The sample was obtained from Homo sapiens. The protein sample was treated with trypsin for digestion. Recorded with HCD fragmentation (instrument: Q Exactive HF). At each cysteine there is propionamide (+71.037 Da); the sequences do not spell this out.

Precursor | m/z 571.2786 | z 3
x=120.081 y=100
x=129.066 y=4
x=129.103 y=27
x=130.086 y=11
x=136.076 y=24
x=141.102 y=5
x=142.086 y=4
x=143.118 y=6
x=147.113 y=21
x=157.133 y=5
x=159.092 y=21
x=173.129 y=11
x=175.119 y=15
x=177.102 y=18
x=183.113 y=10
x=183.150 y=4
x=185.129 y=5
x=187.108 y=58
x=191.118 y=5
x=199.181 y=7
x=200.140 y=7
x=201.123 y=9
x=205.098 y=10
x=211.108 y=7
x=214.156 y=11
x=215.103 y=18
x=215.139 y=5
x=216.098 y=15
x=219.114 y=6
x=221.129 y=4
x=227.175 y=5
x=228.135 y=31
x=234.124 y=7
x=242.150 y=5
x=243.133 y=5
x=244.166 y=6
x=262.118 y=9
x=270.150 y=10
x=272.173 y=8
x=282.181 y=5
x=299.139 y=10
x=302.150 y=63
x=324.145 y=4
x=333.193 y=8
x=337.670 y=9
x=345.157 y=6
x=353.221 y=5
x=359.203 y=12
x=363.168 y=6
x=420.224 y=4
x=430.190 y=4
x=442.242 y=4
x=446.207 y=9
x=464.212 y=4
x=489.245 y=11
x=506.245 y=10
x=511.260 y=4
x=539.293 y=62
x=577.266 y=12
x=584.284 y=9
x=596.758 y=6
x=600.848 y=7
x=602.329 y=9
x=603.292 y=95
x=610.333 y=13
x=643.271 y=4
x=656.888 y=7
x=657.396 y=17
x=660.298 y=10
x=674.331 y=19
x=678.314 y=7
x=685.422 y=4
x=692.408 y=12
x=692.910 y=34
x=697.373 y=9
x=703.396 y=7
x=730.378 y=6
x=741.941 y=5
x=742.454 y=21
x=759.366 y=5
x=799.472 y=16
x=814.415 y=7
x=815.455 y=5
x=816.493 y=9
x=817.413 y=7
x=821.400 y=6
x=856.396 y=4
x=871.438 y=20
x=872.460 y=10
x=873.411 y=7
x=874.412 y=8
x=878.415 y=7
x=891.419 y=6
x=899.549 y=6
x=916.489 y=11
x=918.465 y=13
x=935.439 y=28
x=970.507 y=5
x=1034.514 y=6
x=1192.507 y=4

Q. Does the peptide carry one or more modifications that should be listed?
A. Affirmative: oxidation on M13.

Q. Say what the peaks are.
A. 120.081 [imm. F]; 603.292 [y5]; 302.150 [y5²⁺]; 539.293 [y5-CH4SO]; 187.108 [a2]; 935.439 [y9]; 871.438 [y9-CH4SO]; 674.331 [y6]; 215.103 [b2]; 175.119 [y1]; 610.333 [y6-CH4SO]; 577.266 [b5]; 359.203 [y3]; 270.150 [y5-CH4SO²⁺]; 506.245 [y4]; 660.298 [b6-H2O]; 337.670 [y6²⁺]; 262.118 [GGF internal]; 272.173 [y2]; 878.415 [y8]; 873.411 [b9-H2O]; 678.314 [b6]; 345.157 [TNF-H2O internal]; 1034.514 [y10]; 363.168 [TNF internal]; 891.419 [b9]; 821.400 [y7]; 759.366 [b7-H2O]; 970.507 [y10-CH4SO]; 442.242 [y4-CH4SO]; 430.190 [b4]; 464.212 [TNFT internal]

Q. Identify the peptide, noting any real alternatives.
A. DVTNFTVGGFAPM[Oxidation]SPR
Assignment confidence: confident
Not ruled out: none found

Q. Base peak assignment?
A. The ion observed at m/z 120.081 is imm. F. It represents the immonium ion of phenylalanine.

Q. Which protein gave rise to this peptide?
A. Transcription elongation factor SPT5 (SUPT5H, O00267), residues 653 to 668.

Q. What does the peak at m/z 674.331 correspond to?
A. For m/z 674.331, the assignment is y6: the last 6 residues (APMSPR), charge 1+.

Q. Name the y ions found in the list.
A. y1, y2, y3, y4, y5, y6, y7, y8, y9 and y10.